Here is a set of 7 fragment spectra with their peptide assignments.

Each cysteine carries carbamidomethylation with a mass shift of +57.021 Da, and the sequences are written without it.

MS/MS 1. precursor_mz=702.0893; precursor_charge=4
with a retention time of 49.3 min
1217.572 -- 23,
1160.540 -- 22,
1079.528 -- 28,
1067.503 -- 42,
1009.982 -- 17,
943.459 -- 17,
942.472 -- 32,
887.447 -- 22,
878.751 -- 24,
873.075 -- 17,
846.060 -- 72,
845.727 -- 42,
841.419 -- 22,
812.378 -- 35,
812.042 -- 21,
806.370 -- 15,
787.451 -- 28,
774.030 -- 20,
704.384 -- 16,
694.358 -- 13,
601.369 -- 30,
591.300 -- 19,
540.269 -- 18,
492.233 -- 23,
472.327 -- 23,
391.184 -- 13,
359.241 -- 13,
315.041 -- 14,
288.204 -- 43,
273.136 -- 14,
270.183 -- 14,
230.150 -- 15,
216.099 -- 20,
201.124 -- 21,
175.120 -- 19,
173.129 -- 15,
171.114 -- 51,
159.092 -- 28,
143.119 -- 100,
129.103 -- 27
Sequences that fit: {"GIVTNWDDMEKIWHHTFYNELR isolated at M+1": "90%"}
Annotation:
1217.572 -- 23 <y18++>,
1160.540 -- 22 <y17++>,
1079.528 -- 28 <y8>,
1067.503 -- 42 <y16++>,
1009.982 -- 17 <y15++>,
943.459 -- 17 <y14-H2O++>,
942.472 -- 32 <y7>,
887.447 -- 22 <?>,
878.751 -- 24 <y20+++>,
873.075 -- 17 <?>,
846.060 -- 72 <y19+++ isotope>,
845.727 -- 42 <y19+++>,
841.419 -- 22 <y6>,
812.378 -- 35 <y18+++ isotope>,
812.042 -- 21 <y18+++>,
806.370 -- 15 <?>,
787.451 -- 28 <?>,
774.030 -- 20 <y17+++>,
704.384 -- 16 <?>,
694.358 -- 13 <y5>,
601.369 -- 30 <?>,
591.300 -- 19 <?>,
540.269 -- 18 <y8++>,
492.233 -- 23 <?>,
472.327 -- 23 <?>,
391.184 -- 13 <?>,
359.241 -- 13 <?>,
315.041 -- 14 <?>,
288.204 -- 43 <y2>,
273.136 -- 14 <?>,
270.183 -- 14 <b3>,
230.150 -- 15 <?>,
216.099 -- 20 <int(TN)>,
201.124 -- 21 <int(VT)>,
175.120 -- 19 <y1>,
173.129 -- 15 <int(VT-CO)>,
171.114 -- 51 <b2>,
159.092 -- 28 <immonium W>,
143.119 -- 100 <a2>,
129.103 -- 27 <?>

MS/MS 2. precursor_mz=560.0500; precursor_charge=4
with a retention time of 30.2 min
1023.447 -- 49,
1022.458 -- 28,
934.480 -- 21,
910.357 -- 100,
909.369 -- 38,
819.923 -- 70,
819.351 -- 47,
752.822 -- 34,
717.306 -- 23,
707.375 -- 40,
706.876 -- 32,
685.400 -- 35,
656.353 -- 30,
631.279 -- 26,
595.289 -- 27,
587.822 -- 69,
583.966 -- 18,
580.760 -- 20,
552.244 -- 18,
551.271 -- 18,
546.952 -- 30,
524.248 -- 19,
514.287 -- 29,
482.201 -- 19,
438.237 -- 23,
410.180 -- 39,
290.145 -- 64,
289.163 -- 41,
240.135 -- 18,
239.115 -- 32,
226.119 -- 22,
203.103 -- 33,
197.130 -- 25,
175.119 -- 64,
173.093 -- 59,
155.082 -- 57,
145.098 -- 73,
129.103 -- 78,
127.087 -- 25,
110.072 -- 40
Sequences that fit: {"KQLTQPETHFGREPAAAISR": "90%"}
Annotation:
1023.447 -- 49 <?>,
1022.458 -- 28 <?>,
934.480 -- 21 <y17++>,
910.357 -- 100 <?>,
909.369 -- 38 <?>,
819.923 -- 70 <y15++>,
819.351 -- 47 <?>,
752.822 -- 34 <?>,
717.306 -- 23 <?>,
707.375 -- 40 <y13++ isotope>,
706.876 -- 32 <y13++>,
685.400 -- 35 <y7>,
656.353 -- 30 <y12++>,
631.279 -- 26 <?>,
595.289 -- 27 <?>,
587.822 -- 69 <y11++>,
583.966 -- 18 <?>,
580.760 -- 20 <?>,
552.244 -- 18 <?>,
551.271 -- 18 <?>,
546.952 -- 30 <y15+++>,
524.248 -- 19 <?>,
514.287 -- 29 <y10++>,
482.201 -- 19 <?>,
438.237 -- 23 <?>,
410.180 -- 39 <?>,
290.145 -- 64 <?>,
289.163 -- 41 <?>,
240.135 -- 18 <b2-NH3>,
239.115 -- 32 <?>,
226.119 -- 22 <?>,
203.103 -- 33 <?>,
197.130 -- 25 <?>,
175.119 -- 64 <y1>,
173.093 -- 59 <?>,
155.082 -- 57 <?>,
145.098 -- 73 <?>,
129.103 -- 78 <?>,
127.087 -- 25 <?>,
110.072 -- 40 <immonium H>

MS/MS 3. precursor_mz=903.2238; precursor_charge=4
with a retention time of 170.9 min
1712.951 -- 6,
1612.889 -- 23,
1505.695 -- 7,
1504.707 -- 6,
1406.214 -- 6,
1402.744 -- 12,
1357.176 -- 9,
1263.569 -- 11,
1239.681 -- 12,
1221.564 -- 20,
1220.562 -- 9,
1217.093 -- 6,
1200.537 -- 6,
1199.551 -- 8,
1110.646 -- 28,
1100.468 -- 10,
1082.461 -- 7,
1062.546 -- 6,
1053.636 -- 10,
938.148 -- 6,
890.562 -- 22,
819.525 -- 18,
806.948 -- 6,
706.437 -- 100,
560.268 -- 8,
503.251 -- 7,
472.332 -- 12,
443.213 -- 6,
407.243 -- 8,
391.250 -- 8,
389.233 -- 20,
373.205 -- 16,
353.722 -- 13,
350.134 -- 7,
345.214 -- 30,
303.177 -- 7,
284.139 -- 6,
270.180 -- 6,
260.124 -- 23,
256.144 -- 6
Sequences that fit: {"[Carbamyl]-ASGRTTGIVMDSGDGVTHIVPIYEGYALPHAILR": "90%"}
Annotation:
1712.951 -- 6 <?>,
1612.889 -- 23 <y14>,
1505.695 -- 7 <?>,
1504.707 -- 6 <?>,
1406.214 -- 6 <?>,
1402.744 -- 12 <y12>,
1357.176 -- 9 <?>,
1263.569 -- 11 <?>,
1239.681 -- 12 <y11>,
1221.564 -- 20 <?>,
1220.562 -- 9 <?>,
1217.093 -- 6 <?>,
1200.537 -- 6 <?>,
1199.551 -- 8 <?>,
1110.646 -- 28 <y10>,
1100.468 -- 10 <?>,
1082.461 -- 7 <?>,
1062.546 -- 6 <?>,
1053.636 -- 10 <y9>,
938.148 -- 6 <?>,
890.562 -- 22 <y8>,
819.525 -- 18 <y7>,
806.948 -- 6 <y14++>,
706.437 -- 100 <y6>,
560.268 -- 8 <?>,
503.251 -- 7 <int(PIYE)>,
472.332 -- 12 <y4>,
443.213 -- 6 <?>,
407.243 -- 8 <?>,
391.250 -- 8 <?>,
389.233 -- 20 <?>,
373.205 -- 16 <?>,
353.722 -- 13 <y6++>,
350.134 -- 7 <int(YEG)>,
345.214 -- 30 <y6-NH3++>,
303.177 -- 7 <?>,
284.139 -- 6 <?>,
270.180 -- 6 <int(GIV)>,
260.124 -- 23 <int(TTG)>,
256.144 -- 6 <?>

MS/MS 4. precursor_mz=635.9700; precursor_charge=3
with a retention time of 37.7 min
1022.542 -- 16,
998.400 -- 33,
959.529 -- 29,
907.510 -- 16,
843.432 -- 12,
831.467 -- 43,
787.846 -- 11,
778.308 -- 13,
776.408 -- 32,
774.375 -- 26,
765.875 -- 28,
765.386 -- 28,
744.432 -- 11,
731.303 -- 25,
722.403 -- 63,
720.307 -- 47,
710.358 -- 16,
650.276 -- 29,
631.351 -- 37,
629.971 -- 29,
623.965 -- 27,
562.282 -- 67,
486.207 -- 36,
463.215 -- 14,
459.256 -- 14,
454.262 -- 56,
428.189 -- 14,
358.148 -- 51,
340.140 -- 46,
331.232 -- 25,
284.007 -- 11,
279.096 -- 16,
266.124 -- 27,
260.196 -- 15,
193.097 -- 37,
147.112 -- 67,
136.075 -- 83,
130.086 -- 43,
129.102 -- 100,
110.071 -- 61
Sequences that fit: {"GYHQYAYDGKDYIALK isolated at M+1": "90%"}
Annotation:
1022.542 -- 16 <y9>,
998.400 -- 33 <b8>,
959.529 -- 29 <?>,
907.510 -- 16 <y8>,
843.432 -- 12 <?>,
831.467 -- 43 <?>,
787.846 -- 11 <b13++>,
778.308 -- 13 <?>,
776.408 -- 32 <?>,
774.375 -- 26 <?>,
765.875 -- 28 <y13-NH3++>,
765.386 -- 28 <y13-H2O++>,
744.432 -- 11 <?>,
731.303 -- 25 <b12++>,
722.403 -- 63 <y6>,
720.307 -- 47 <b6>,
710.358 -- 16 <y12++>,
650.276 -- 29 <?>,
631.351 -- 37 <?>,
629.971 -- 29 <precursor-NH3+++>,
623.965 -- 27 <?>,
562.282 -- 67 <y14+++>,
486.207 -- 36 <b4>,
463.215 -- 14 <int(DYIA)>,
459.256 -- 14 <?>,
454.262 -- 56 <y8++>,
428.189 -- 14 <?>,
358.148 -- 51 <b3>,
340.140 -- 46 <b3-H2O>,
331.232 -- 25 <y3>,
284.007 -- 11 <?>,
279.096 -- 16 <int(YD)>,
266.124 -- 27 <int(HQ)>,
260.196 -- 15 <y2>,
193.097 -- 37 <a2>,
147.112 -- 67 <y1>,
136.075 -- 83 <immonium Y>,
130.086 -- 43 <y1-NH3>,
129.102 -- 100 <y1-H2O>,
110.071 -- 61 <immonium H>

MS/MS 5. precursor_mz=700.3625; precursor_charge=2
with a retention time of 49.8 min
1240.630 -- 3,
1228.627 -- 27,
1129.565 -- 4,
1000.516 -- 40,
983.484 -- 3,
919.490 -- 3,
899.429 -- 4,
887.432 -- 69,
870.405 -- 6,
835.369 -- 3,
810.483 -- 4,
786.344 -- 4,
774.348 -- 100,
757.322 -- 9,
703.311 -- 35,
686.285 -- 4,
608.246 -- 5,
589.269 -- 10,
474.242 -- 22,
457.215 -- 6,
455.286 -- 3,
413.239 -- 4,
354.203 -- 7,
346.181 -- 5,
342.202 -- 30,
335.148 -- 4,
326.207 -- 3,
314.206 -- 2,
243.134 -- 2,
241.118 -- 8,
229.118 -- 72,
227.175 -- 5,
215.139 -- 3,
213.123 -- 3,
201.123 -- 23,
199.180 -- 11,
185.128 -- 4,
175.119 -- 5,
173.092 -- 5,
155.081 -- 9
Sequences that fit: {"[Carbamyl]-KVEIIANDQGNR": "90%"}
Annotation:
1240.630 -- 3 <?>,
1228.627 -- 27 <y11>,
1129.565 -- 4 <y10>,
1000.516 -- 40 <y9>,
983.484 -- 3 <y9-NH3>,
919.490 -- 3 <?>,
899.429 -- 4 <?>,
887.432 -- 69 <y8>,
870.405 -- 6 <y8-NH3>,
835.369 -- 3 <?>,
810.483 -- 4 <?>,
786.344 -- 4 <?>,
774.348 -- 100 <y7>,
757.322 -- 9 <y7-NH3>,
703.311 -- 35 <y6>,
686.285 -- 4 <y6-NH3>,
608.246 -- 5 <?>,
589.269 -- 10 <y5>,
474.242 -- 22 <y4>,
457.215 -- 6 <y4-NH3>,
455.286 -- 3 <int(VEII)>,
413.239 -- 4 <?>,
354.203 -- 7 <?>,
346.181 -- 5 <y3>,
342.202 -- 30 <int(VEI)>,
335.148 -- 4 <?>,
326.207 -- 3 <?>,
314.206 -- 2 <?>,
243.134 -- 2 <int(EI)>,
241.118 -- 8 <?>,
229.118 -- 72 <int(VE)>,
227.175 -- 5 <int(II)>,
215.139 -- 3 <int(EI-CO)>,
213.123 -- 3 <?>,
201.123 -- 23 <int(VE-CO)>,
199.180 -- 11 <int(II-CO)>,
185.128 -- 4 <int(IA)>,
175.119 -- 5 <y1>,
173.092 -- 5 <?>,
155.081 -- 9 <?>

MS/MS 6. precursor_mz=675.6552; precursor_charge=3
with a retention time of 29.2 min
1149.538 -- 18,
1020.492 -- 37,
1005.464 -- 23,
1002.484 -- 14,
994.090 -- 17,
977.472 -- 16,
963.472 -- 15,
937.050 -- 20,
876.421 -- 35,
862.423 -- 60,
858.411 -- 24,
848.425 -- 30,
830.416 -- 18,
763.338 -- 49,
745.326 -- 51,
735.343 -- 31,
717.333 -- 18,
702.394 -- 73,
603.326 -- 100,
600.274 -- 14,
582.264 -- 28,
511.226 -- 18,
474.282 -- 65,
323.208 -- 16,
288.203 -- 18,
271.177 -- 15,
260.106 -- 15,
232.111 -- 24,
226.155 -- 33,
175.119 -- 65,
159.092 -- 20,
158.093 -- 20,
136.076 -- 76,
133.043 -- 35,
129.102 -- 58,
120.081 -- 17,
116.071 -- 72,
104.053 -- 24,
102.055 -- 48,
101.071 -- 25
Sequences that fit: {"EQDRAYLEGTCVEWLR": "99%"}
Annotation:
1149.538 -- 18 <y9>,
1020.492 -- 37 <y8>,
1005.464 -- 23 <b8>,
1002.484 -- 14 <y8-H2O>,
994.090 -- 17 <?>,
977.472 -- 16 <a8>,
963.472 -- 15 <y7>,
937.050 -- 20 <?>,
876.421 -- 35 <b7>,
862.423 -- 60 <y6>,
858.411 -- 24 <b7-H2O>,
848.425 -- 30 <a7>,
830.416 -- 18 <?>,
763.338 -- 49 <b6>,
745.326 -- 51 <b6-H2O>,
735.343 -- 31 <a6>,
717.333 -- 18 <?>,
702.394 -- 73 <y5>,
603.326 -- 100 <y4>,
600.274 -- 14 <b5>,
582.264 -- 28 <b10++>,
511.226 -- 18 <b4-H2O>,
474.282 -- 65 <y3>,
323.208 -- 16 <?>,
288.203 -- 18 <y2>,
271.177 -- 15 <y2-NH3>,
260.106 -- 15 <int(CV)>,
232.111 -- 24 <int(CV-CO)>,
226.155 -- 33 <?>,
175.119 -- 65 <y1>,
159.092 -- 20 <immonium W>,
158.093 -- 20 <y1-NH3>,
136.076 -- 76 <immonium Y>,
133.043 -- 35 <immonium C(cam)>,
129.102 -- 58 <?>,
120.081 -- 17 <?>,
116.071 -- 72 <?>,
104.053 -- 24 <?>,
102.055 -- 48 <a1>,
101.071 -- 25 <immonium Q>

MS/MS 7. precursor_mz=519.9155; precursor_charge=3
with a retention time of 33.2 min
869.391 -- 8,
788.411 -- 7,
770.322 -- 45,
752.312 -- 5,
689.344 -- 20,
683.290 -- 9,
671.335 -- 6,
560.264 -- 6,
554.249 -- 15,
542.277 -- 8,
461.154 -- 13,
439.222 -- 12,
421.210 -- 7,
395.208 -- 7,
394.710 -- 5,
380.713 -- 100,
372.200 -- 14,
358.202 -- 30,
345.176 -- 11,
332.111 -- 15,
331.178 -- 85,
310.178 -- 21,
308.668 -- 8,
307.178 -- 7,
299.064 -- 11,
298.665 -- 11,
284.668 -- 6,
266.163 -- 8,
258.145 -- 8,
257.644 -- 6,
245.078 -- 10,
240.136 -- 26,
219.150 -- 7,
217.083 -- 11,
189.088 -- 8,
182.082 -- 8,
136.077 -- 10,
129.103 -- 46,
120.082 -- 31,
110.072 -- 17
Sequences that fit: {"HKEFFVSEDEKY": "99%"}
Annotation:
869.391 -- 8 <y7>,
788.411 -- 7 <b6>,
770.322 -- 45 <y6>,
752.312 -- 5 <y6-H2O>,
689.344 -- 20 <b5>,
683.290 -- 9 <y5>,
671.335 -- 6 <b5-H2O>,
560.264 -- 6 <b9++>,
554.249 -- 15 <y4>,
542.277 -- 8 <b4>,
461.154 -- 13 <int(SEDE)>,
439.222 -- 12 <y3>,
421.210 -- 7 <y3-H2O>,
395.208 -- 7 <b3>,
394.710 -- 5 <b6++>,
380.713 -- 100 <?>,
372.200 -- 14 <?>,
358.202 -- 30 <?>,
345.176 -- 11 <b5++>,
332.111 -- 15 <int(SED)>,
331.178 -- 85 <?>,
310.178 -- 21 <y2>,
308.668 -- 8 <?>,
307.178 -- 7 <?>,
299.064 -- 11 <?>,
298.665 -- 11 <?>,
284.668 -- 6 <?>,
266.163 -- 8 <b2>,
258.145 -- 8 <?>,
257.644 -- 6 <?>,
245.078 -- 10 <?>,
240.136 -- 26 <?>,
219.150 -- 7 <?>,
217.083 -- 11 <?>,
189.088 -- 8 <?>,
182.082 -- 8 <y1>,
136.077 -- 10 <immonium Y>,
129.103 -- 46 <?>,
120.082 -- 31 <immonium F>,
110.072 -- 17 <immonium H>

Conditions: Sample source (organism): Homo sapiens. These are HCD spectra.